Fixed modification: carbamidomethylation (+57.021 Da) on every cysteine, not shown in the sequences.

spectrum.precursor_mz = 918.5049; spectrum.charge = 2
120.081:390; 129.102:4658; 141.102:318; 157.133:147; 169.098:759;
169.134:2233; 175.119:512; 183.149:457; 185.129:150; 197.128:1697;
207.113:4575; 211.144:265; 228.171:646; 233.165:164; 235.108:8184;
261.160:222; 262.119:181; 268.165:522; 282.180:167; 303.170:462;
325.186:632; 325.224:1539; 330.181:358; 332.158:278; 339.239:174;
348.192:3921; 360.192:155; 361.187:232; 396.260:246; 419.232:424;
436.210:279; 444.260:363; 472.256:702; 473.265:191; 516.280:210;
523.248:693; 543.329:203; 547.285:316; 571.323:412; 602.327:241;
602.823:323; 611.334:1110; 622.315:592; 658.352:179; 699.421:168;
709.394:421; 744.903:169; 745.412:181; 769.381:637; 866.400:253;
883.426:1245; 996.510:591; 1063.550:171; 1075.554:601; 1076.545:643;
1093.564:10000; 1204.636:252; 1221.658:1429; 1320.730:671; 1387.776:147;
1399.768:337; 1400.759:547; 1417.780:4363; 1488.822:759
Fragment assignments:
y(1) +R 175.119
y(5) 523.248
y(6) +V 622.315
y(7) +F 769.381
y(8) +N 883.426
y(9) +I 996.510
y(10) +P 1093.564
y(10) 2+ 547.285
y(11) +K 1221.658
y(11) 2+ 611.334
y(12) +V 1320.730
y(13) +P 1417.780
y(13) 2+ 709.394
y(14) +A 1488.822
b(2) +SF 235.108
b(3) +L 348.192
b(4) +A 419.232
b(5) +P 516.280
y(3)-NH3 332.158
y(8)-NH3 866.400
y(10)-H2O 1075.554
y(10)-NH3 1076.545
y(11)-NH3 1204.636
y(11)-H2O 2+ 602.327
y(11)-NH3 2+ 602.823
y(13)-H2O 1399.768
y(13)-NH3 1400.759
b(3)-H2O 330.181
a(2) 207.113
internal AP-CO 141.102
internal LA-CO 157.133
internal AP 169.098
internal PV-CO 169.134
internal PI-CO 183.149
internal LA 185.129
internal PV 197.128
internal PI 211.144
internal VK 228.171
internal FL-CO 233.165
internal FL 261.160
internal NF 262.119
internal APV 268.165
internal LAP 282.180
internal PIN 325.186
internal PVK 325.224
internal KPI 339.239
internal NFV 361.187
internal APVK 396.260
internal PINF 472.256
internal PINFV 571.323
internal PINFVS 658.352
F immonium 120.081
Candidate peptides:
1. SFLAPVKPINFVSSSSR | confident
Mods: none | Chemical formula: C84H134N22O24 | Theoretical neutral mass: 1834.9941 Da | Backbone bonds with an ion: 12 of 16 | Observed mass: 1834.995 Da | Order not shown by the fragments: S1-F2

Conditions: Sample conditions: run type: standard. Fragmentation | HCD. No biological sample was used; the peptides were synthesised.